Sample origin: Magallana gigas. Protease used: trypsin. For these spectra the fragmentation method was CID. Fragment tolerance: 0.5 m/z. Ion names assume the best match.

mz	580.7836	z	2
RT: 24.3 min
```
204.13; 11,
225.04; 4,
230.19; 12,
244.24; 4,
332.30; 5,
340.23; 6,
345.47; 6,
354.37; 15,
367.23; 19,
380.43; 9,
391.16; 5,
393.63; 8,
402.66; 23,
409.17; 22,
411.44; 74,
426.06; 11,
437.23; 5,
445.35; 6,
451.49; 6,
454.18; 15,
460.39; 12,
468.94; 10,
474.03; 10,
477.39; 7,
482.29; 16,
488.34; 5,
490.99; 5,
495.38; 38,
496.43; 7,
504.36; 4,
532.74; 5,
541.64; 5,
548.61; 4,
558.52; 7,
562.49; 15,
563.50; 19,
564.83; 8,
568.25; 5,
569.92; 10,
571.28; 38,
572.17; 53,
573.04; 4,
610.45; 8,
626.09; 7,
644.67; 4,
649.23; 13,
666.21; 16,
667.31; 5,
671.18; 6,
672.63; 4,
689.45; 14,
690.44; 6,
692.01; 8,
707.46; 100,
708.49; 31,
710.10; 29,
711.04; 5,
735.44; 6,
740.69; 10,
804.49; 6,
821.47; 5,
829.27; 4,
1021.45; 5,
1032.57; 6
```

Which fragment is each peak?
204.13 y2, 332.30 y3, 495.38 y4, 610.45 y5, 707.46 y6, 354.37 y6++, 821.47 y7, 411.44 y7++, 468.94 y8++, 225.04 b2, 340.23 b3, 454.18 b4, 666.21 b6, 829.27 b7, 689.45 y6-H2O, 1032.57 y9-NH3, 437.23 b4-NH3, 649.23 b6-NH3, 426.06 a4, 572.17 precursor-H2O++, 496.43 y4 isotope, 667.31 b6 isotope, 708.49 y6 isotope

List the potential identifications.
[-17.0265]-QIDNPDYKGK (confidence 99%)

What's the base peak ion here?
mz=707.46; ion=y6; description=the last 6 residues (PDYKGK), charge 1+

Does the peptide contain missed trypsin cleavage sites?
1 in total, after K8.

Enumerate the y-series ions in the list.
y2, y3, y4, y5, y6, y7 and y8.

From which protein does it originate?
Calreticulin (CGI_10015917, K1Q4S7), residues 378 to 387; number of other genes with the same peptide: 5.